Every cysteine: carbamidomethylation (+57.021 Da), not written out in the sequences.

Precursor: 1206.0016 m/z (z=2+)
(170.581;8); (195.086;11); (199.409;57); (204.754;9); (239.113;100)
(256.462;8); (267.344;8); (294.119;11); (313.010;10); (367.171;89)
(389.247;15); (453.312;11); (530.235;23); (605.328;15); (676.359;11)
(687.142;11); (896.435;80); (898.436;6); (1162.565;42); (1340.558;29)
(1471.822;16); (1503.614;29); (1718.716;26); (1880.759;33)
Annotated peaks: b2 = 239.11 | b3 = 367.17 | y3 = 389.25 | b4 = 530.24 | y5 = 605.33 | y6 = 676.36 | y11 = 1340.56 | y12 = 1503.61 | y14 = 1718.72
Best candidate: THQYYSQYECSCQATDNKK (99%)
Formula: C100H147N29O37S2
Calculated mass: 2409.9954 Da
Error: -2.8 ppm
Bonds covered: 9 of 18
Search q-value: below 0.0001
Neutral mass: 2409.989 Da
Order not fixed by the main ion series: T1-H2, S6-Q7, E9-Q13, T15-D16, N17-K19

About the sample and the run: Sample species: Schistosoma mansoni. Sample conditions: material: esophageal fragment of adult worm; time: adult, 45 days after mouse infection. Proteins were proteolysed with trypsin. Run on Q Exactive HF.